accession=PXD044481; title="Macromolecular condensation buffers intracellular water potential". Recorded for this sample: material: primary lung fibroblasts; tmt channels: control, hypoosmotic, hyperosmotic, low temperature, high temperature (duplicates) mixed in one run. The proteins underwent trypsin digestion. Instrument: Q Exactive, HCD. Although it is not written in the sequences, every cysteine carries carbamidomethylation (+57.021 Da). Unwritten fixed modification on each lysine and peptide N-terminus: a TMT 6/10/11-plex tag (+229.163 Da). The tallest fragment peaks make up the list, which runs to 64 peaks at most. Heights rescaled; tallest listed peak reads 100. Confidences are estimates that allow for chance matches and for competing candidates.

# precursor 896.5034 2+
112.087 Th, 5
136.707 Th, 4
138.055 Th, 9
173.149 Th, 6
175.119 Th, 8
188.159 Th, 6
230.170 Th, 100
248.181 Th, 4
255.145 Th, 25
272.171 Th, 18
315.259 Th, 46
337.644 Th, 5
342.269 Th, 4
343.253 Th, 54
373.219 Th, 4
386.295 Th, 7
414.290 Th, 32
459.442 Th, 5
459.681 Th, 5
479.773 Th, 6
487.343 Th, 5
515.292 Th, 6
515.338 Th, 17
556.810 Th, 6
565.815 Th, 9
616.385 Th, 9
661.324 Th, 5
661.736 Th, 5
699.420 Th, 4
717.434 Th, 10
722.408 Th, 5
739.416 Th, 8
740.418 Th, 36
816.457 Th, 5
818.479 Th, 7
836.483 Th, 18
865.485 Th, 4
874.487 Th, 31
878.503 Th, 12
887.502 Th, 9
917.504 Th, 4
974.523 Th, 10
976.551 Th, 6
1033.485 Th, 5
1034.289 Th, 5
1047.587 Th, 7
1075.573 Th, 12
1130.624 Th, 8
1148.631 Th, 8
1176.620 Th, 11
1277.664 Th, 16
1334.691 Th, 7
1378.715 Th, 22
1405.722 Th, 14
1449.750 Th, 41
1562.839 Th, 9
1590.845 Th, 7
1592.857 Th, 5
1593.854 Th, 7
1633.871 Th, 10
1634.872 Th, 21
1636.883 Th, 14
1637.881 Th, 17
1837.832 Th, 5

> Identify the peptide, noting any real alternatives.
IATTTTGTATVATTPR
Probability correct: 0.99
Also possible: none close

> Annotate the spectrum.
175.119 [y1]; 272.171 [y2]; 373.219 [y3]; 816.457 [y8]; 917.504 [y9]; 974.523 [y10]; 1075.573 [y11]; 1176.620 [y12]; 1277.664 [y13]; 1378.715 [y14]; 1449.750 [y15]; 343.253 [b1]; 414.290 [b2]; 515.338 [b3]; 616.385 [b4]; 717.434 [b5]; 818.479 [b6]; 976.551 [b8]; 1047.587 [b9]; 1148.631 [b10]; 255.145 [y2-NH3]; 699.420 [b5-H2O]; 1130.624 [b10-H2O]; 315.259 [a1]; 386.295 [a2]; 487.343 [a3]; 887.502 [prec-H2O++]; 112.087 [immonium R-NH3]; 230.170 [whole tag]

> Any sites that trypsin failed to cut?
No site was missed.